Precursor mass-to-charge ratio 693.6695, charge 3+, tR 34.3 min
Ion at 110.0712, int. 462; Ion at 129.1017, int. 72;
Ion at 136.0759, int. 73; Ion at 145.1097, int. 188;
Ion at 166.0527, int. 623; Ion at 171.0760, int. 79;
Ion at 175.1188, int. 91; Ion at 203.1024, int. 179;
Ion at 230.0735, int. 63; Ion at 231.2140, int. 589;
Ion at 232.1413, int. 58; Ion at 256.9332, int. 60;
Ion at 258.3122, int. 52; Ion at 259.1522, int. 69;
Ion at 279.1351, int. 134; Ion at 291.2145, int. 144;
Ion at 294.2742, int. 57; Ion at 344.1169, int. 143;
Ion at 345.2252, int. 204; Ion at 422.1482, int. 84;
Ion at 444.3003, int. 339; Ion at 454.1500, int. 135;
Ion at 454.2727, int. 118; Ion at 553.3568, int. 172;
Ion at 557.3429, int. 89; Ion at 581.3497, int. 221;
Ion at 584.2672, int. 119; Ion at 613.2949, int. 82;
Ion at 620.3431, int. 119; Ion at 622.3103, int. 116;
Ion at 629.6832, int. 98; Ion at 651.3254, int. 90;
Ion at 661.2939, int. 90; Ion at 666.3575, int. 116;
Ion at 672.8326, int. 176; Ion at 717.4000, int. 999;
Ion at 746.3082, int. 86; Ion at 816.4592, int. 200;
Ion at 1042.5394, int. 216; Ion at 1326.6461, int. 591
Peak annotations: y1 +M[Oxidation] (166.05) | y2 +I (279.14) | b1 +[iTRAQ4plex]-S (232.14) | b2 +I (345.23) | b4 +VH (581.35) | b8 (1042.54) | b10++ +SN (622.31) | b11++ +T (672.83) | b11-H2O (1326.65) | a4 (553.36) | NND internal (344.12) | immonium H (110.07) | immonium Y (136.08) | whole tag (145.11)
Suggested sequence: [iTRAQ4plex]-SIVHPSYNSNTLNNDIM[Oxidation]
Certainty: 99%
Modified residues: an iTRAQ 4-plex tag on the N-terminus and oxidation on M17
Molecular formula: C85[13C]3H139N24[15N]O31S
Monoisotopic mass: 2077.9861 Da
Precursor error: +0.3 ppm
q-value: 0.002
Source protein: Serine protease 1 (PRSS1, P00760)
Protein positions: 93-109
Measured neutral mass: 2077.987 Da
Termini: one end was not made by the enzyme
Order not shown by the fragments: V3-H4, P5-N8, S9-N10, L12-D15

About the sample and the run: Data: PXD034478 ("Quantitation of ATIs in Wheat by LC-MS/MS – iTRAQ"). Species in the dataset: Triticum aestivum and Triticum turgidum subsp. durum. Experimental condition: material: wholemeal flour (grain); extract: total extractable protein (50% 1-propanol, Tris-HCl, DTT), tryptic peptides; itraq mix: control cultivar (114, 116) and ATI-silenced line (115, 117). Peptides were produced with trypsin as the protease. Mass spectrometer used: Q Exactive HF.